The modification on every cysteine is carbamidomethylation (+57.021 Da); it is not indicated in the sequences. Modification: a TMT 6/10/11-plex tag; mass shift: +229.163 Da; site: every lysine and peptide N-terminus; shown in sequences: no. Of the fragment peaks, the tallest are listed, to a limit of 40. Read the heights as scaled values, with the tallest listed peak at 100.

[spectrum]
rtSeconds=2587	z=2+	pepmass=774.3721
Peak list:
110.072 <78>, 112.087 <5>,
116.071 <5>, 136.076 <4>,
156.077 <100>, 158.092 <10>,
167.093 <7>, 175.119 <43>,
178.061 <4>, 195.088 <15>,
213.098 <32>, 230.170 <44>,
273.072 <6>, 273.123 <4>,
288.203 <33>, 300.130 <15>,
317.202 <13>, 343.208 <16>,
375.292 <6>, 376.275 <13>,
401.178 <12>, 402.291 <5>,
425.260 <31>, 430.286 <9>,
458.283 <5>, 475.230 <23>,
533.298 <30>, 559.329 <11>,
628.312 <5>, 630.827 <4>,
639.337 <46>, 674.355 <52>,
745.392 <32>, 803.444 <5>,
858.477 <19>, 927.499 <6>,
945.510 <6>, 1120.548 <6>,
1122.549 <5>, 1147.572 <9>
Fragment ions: immonium H 110.072, y1 156.077, y2-H2O 195.088, y2 213.098, cleaved tag 230.170, y3 300.130, b1 317.202, y4 401.178, a2 402.291, b2 430.286, b3 559.329, b4 674.355, b5 745.392, b6 858.477, b7-H2O 927.499, b7 945.510, b9 1147.572
Best candidate: SLEDALSSDTSGH
Match confidence: 99%
Lower-ranked matches: none close
Monoisotopic mass: 1546.7314 Da; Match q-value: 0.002

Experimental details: The biological source of the sample is Mus musculus. Sample conditions: strain: C57BL/6 background; material: tibialis anterior muscle; health: mixed: healthy and Duchenne muscular dystrophy models; time: 16 weeks of age; multiplexed genotypes: wild type, mdx, mdx52 (3 mice each); fraction: IEF fraction 07. Proteins were cut into peptides with trypsin. How were the spectra acquired? On Q Exactive, using HCD.